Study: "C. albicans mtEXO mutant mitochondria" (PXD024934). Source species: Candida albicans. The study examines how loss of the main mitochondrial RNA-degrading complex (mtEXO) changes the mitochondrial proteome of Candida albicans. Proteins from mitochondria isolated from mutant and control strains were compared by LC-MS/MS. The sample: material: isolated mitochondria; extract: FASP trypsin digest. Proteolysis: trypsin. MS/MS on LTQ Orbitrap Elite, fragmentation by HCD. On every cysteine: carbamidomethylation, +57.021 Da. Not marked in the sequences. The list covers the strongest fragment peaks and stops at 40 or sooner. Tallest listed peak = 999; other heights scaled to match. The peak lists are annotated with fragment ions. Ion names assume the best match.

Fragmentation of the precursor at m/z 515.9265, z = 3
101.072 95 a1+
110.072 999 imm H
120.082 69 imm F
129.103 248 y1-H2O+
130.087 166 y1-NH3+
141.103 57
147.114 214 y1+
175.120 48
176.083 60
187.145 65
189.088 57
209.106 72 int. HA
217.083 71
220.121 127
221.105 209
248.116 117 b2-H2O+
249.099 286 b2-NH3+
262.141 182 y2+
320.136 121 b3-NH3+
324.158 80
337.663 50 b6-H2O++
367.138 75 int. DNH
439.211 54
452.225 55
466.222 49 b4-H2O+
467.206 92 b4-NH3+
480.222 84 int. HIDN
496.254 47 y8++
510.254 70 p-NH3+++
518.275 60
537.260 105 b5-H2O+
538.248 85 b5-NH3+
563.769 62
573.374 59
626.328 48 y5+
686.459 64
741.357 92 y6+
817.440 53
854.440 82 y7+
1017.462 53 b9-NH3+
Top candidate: QHAFAHIDNHLDK
P(correct): 0.99
Modifications: none | Elemental formula: C68H100N22O20 | Theoretical neutral mass: 1544.7484 Da | Precursor error: +6.0 ppm | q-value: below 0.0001 | Organism: Candida albicans | Measured neutral mass: 1544.758 Da